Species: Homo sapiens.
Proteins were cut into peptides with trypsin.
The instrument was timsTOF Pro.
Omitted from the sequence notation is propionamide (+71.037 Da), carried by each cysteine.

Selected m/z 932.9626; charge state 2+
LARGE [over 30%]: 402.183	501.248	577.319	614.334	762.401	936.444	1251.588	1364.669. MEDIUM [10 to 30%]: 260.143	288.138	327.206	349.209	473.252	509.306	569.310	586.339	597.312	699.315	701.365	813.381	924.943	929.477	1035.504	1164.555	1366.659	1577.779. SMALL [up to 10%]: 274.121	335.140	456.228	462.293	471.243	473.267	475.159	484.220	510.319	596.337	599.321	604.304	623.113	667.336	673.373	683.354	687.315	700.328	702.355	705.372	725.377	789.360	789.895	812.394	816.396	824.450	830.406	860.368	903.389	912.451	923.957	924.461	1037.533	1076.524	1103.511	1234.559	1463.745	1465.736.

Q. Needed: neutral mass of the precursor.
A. 1863.911 Da, i.e. (m/z − 1.00728) × 2.

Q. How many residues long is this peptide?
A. The peptide has 16 residues.

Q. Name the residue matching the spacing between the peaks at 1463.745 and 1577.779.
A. Observed 114.034, residue mass 114.043, matched to asparagine (N).

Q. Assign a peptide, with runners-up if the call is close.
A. {"CINVLSEVCGQDITTK": "99%"}

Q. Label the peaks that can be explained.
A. 349.209 = y3; 462.293 = y4; 577.319 = y5; 705.372 = y6; 762.401 = y7; 936.444 = y8; 1035.504 = y9; 1164.555 = y10; 1251.588 = y11; 1364.669 = y12; 1463.745 = y13; 1577.779 = y14; 288.138 = b2; 402.183 = b3; 501.248 = b4; 614.334 = b5; 701.365 = b6; 830.406 = b7; 929.477 = b8; 1103.511 = b9; 1234.559 = y11-NH3; 484.220 = b4-NH3; 597.312 = b5-NH3; 683.354 = b6-H2O; 812.394 = b7-H2O; 813.381 = b7-NH3; 912.451 = b8-NH3; 260.143 = a2; 473.252 = a4; 586.339 = a5; 673.373 = a6; 923.957 = p-H2O^2+; 274.121 = internal VC; 475.159 = internal CGQD; 924.461 = p-H2O^2+ isotope